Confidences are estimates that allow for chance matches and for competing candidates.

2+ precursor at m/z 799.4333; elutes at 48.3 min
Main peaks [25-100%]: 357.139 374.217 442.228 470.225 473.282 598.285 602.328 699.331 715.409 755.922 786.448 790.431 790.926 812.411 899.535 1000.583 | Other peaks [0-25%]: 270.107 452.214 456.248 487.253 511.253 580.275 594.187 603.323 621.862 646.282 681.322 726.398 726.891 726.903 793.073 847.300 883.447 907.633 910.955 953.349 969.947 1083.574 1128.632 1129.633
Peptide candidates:
  SPGDLQTLALEVARQ	0.99
Modifications: none
Calculated mass: 1596.8471 Da
Share of listed intensity explained: 87%
Backbone bonds with an ion: 11 of 14
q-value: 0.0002
Protein: Insulin-1 (Ins1, P01325)
Protein positions: 71-85
Species: Mus musculus
Annotated peaks: int. PGD at 270.107, b4 at 357.139, y3 at 374.217, a5 at 442.228, b5-H2O at 452.214, y4-NH3 at 456.248, b5 at 470.225, y4 at 473.282, int. PGDLQ at 511.253, b6-H2O at 580.275, b6 at 598.285, y5 at 602.328, b7-H2O at 681.322, b7 at 699.331, y6 at 715.409, b14++ at 726.398, b14++ 13C at 726.903, y14++ at 755.922, y7 at 786.448, parent-H2O++ at 790.431, parent-NH3++ at 790.926, b8 at 812.411, b9 at 883.447, y8 at 899.535, y9 at 1000.583, y10 at 1128.632, y10 13C at 1129.633

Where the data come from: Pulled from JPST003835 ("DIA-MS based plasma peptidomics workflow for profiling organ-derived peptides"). The biological material was derived from Mus musculus. Sample conditions: material: pancreas; extract: endogenous peptide extract. The workflow contained no protease digestion step. The mass spectrometer used for acquisition was timsTOF HT.